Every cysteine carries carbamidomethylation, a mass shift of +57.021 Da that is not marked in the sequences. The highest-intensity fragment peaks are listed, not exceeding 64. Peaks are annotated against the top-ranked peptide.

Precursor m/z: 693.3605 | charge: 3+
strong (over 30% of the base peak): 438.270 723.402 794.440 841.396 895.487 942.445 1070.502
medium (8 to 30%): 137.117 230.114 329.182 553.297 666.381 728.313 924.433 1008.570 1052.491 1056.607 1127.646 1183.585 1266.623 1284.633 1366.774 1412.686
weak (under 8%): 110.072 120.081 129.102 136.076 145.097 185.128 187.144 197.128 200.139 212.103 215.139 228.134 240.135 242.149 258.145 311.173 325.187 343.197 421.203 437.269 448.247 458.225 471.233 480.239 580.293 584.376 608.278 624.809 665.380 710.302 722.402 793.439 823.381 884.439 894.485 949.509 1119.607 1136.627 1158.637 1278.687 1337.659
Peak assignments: 185.128 y1 +R[Label:13C(6)15N(4)], 242.149 y2 +G, 438.270 y4 +PV, 553.297 y5 +D, 666.381 y6 +L, 723.402 y7 +G, 794.440 y8 +A, 895.487 y9 +T, 448.247 y9^2, 1008.570 y10 +I, 1136.627 y11 +Q, 728.313 b7, 841.396 b8 +L, 421.203 b8^2, 942.445 b9 +T, 1070.502 b10 +Q, 1183.585 b11 +I, 1284.633 b12 +T, 1412.686 b14 +AG, 1119.607 y11-NH3, 710.302 b7-H2O, 823.381 b8-H2O, 924.433 b9-H2O, 1052.491 b10-H2O, 1266.623 b12-H2O, 1337.659 b13-H2O, 187.144 int. TL-CO, 197.128 int. PV, 212.103 int. TQ-H2O, 215.139 int. TL, 230.114 int. TQ, 325.187 int. LTQ-H2O, 343.197 int. LTQ
Candidates, best first: {"K[Label:13C(6)15N(2)]ACGDSTLTQITAGLDPVGR[Label:13C(6)15N(4)]": "99%"}
Mods: a heavy SILAC label on K1 and a heavy SILAC label on R20
Elemental formula: C73[13C]12H146N20[15N]6O31S
Monoisotopic mass: 2077.0593 Da
Matched intensity: 83%
Cleavages seen: 12 of 19
Species: Homo sapiens

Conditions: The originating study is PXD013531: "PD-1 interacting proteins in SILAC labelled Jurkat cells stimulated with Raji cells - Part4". This sample is of Homo sapiens origin. The sample: strain: Jurkat T cells with heavy-labelled Raji B cells; material: PD-1-OST affinity-purified complexes from cell lysate; extract: Strep-Tactin affinity purification. Peptides were produced with trypsin as the protease. Instrument = Orbitrap Fusion Lumos. These are deconvoluted peaks, so an ion of higher charge, the precursor included, can appear at its 1+ m/z.